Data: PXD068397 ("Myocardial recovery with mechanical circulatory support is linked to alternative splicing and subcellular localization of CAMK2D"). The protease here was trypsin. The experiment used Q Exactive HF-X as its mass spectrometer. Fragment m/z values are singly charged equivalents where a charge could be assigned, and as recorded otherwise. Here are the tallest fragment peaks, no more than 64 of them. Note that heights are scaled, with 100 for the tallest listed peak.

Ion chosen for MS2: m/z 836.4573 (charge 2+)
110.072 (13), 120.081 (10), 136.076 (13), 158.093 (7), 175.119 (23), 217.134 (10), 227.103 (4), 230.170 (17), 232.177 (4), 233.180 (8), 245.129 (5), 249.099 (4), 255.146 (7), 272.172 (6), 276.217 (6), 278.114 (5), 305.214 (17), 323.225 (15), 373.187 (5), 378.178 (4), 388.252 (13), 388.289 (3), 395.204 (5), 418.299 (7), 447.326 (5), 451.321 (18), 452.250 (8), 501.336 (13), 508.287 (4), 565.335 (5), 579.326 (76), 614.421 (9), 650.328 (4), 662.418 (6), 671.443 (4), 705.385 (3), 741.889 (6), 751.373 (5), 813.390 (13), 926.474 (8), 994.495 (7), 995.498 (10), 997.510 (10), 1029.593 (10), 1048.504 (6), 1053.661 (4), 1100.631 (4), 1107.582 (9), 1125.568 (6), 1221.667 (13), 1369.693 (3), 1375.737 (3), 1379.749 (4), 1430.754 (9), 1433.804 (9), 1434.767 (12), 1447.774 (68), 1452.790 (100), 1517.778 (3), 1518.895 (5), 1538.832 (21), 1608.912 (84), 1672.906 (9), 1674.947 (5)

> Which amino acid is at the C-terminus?
Residue: arginine (R).

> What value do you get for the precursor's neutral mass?
The expression (m/z − 1.00728) × 2 evaluates to 1670.900 Da.

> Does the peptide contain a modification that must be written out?
The answer is yes: a TMTpro tag on the N-terminus and oxidation on M1.

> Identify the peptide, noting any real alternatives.
(tmtpro)-M(ox)LLGSVGDALGYR (99%)

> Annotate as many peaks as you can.
Imm-Y at 136.076; y1-NH3 at 158.093; y1 at 175.119; whole tag at 305.214; y3-NH3 at 378.178; y3 at 395.204; b1 at 452.250; b2-CH4SO at 501.336; y4 at 508.287; b2 at 565.335; y5 at 579.326; b3-CH4SO at 614.421; b4-CH4SO at 671.443; y7 at 751.373; y10 at 994.495; b8-CH4SO at 1029.593; b9-CH4SO at 1100.631; y11 at 1107.582; b12-CH4SO at 1433.804

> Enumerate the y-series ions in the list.
y1, y3, y4, y5, y7, y10 and y11.